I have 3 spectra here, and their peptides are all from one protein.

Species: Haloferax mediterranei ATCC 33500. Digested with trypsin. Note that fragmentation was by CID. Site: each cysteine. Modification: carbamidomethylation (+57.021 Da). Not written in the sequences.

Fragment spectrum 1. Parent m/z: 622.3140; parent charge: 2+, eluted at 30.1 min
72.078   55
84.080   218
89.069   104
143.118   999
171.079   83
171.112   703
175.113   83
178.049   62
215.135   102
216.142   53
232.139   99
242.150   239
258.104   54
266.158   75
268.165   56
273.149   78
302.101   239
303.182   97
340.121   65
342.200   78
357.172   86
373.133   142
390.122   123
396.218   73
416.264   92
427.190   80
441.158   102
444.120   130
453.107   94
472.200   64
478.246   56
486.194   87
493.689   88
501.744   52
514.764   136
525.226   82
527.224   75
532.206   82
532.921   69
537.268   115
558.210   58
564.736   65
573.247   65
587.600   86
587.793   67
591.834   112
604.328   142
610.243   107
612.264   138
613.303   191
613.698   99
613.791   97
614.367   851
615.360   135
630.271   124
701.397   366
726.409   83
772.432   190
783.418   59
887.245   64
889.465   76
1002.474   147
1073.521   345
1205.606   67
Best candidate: AVADDASPTIAGR, 90%
Explained peaks:
y2: 232.139
y3: 303.182
y4: 416.264
y6: 614.367
y7: 701.397
y8: 772.432
y10: 1002.474
y10 2+: 501.744
y11: 1073.521
y11 2+: 537.268
b2: 171.112
b3: 242.150
b4: 357.172
b5: 472.200
b7: 630.271
y7-H2O 2+: 342.200
b6-H2O: 525.226
b7-H2O: 612.264
a2: 143.118
p-H2O 2+: 613.303
internal ADDA: 373.133
imm. V: 72.078

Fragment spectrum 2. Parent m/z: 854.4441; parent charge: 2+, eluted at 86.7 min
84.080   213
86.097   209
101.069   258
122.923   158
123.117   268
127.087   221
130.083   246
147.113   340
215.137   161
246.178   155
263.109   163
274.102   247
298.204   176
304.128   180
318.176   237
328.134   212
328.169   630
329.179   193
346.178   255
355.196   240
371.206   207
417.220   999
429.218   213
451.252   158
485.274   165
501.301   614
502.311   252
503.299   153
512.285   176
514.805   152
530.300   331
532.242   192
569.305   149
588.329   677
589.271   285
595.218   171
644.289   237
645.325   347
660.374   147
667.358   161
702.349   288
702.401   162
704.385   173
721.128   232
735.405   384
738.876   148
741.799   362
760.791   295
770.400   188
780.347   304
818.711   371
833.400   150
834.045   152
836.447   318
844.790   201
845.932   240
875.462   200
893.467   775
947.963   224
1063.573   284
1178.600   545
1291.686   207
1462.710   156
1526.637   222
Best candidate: LTMAIDGLGTFSPGTVK, 90%
Explained peaks:
y1: 147.113
y2: 246.178
y5: 501.301
y6: 588.329
y7: 735.405
y8: 836.447
y9: 893.467
y11: 1063.573
y12: 1178.600
y13: 1291.686
b2: 215.137
b3: 346.178
b4: 417.220
b5: 530.300
b6: 645.325
b7: 702.349
b15: 1462.710
y9-H2O: 875.462
y15-NH3 2+: 738.876
b3-H2O: 328.169
b5-H2O: 512.285
p-NH3 2+: 845.932
internal GLGT: 329.179
internal PGTV: 355.196
imm. K-NH3: 84.080
imm. L/I: 86.097

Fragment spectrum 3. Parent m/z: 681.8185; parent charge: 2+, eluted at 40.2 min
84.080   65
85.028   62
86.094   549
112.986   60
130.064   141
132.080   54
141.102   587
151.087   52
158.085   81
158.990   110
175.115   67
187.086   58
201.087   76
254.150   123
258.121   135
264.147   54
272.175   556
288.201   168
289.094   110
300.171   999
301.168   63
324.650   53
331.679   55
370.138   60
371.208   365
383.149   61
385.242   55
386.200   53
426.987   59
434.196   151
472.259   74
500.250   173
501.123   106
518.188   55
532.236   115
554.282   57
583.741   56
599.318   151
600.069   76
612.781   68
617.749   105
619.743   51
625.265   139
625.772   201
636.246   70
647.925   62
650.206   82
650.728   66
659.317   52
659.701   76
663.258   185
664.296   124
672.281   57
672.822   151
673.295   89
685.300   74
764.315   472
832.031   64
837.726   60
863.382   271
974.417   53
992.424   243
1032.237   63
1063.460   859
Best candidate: IWAEVTNDDGSR, 99%
Explained peaks:
y4: 434.196
y6: 663.258
y7: 764.315
y8: 863.382
y9: 992.424
y10: 1063.460
y10 2+: 532.236
y11 2+: 625.265
b2: 300.171
b3: 371.208
b4: 500.250
b5: 599.318
y9-H2O: 974.417
a2: 272.175
p-H2O 2+: 672.822
p-NH3 2+: 673.295
internal AE: 201.087
internal WA: 258.121
imm. L/I: 86.094
y11 2+ iso1: 625.772

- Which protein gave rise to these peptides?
  Saccharopine dehydrogenase (HFX_6053, I3RAC0).

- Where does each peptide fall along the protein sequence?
  AVADDASPTIAGR (22-34), LTMAIDGLGTFSPGTVK (151-167), IWAEVTNDDGSR (282-293).

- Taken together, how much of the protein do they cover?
  42/353 residues (12%).